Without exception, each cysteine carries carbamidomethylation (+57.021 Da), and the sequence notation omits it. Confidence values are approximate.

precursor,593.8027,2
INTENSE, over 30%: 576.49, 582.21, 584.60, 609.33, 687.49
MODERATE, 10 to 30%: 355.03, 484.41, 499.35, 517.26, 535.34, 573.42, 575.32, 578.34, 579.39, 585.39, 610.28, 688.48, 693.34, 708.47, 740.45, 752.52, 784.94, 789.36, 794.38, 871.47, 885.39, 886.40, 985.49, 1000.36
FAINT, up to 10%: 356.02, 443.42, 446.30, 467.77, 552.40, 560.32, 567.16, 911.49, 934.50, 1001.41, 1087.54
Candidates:
  VSEYVGYLEK: 99%
Modified residues: none
Precursor error: -0.8 ppm
Bond coverage: 7 of 9
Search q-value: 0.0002
Protein: Acetyl-CoA carboxylase (KP509_39G027900, A0A8T2Q013)
Location: 576-585
Stretches of unproven order: Y7-L8, E9-K10
Peaks accounted for: y4-NH3 or y9-H2O++ at 535.34; y4 at 552.40; b5-H2O at 560.32; b5 at 578.34; prec-H2O++ at 584.60; y5 at 609.33; y5 13C at 610.28; y6 at 708.47; y7 at 871.47; b8 at 911.49; y8 at 1000.36; y8 13C at 1001.41; y9 at 1087.54

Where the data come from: Taxonomy: Ceratopteris richardii. Native protein complexes of fern (Ceratopteris richardii) frond extract were separated by size exclusion chromatography to profile co-fractionating proteins. Runs are consecutive fractions of a single separation, with no treatment comparison. Sample conditions: run type: fraction series; material: frond extract; extract: native extract, size exclusion chromatography. Digest: trypsin. Analysis was carried out on Orbitrap Fusion. Expect fragment mass errors of up to 0.5 m/z.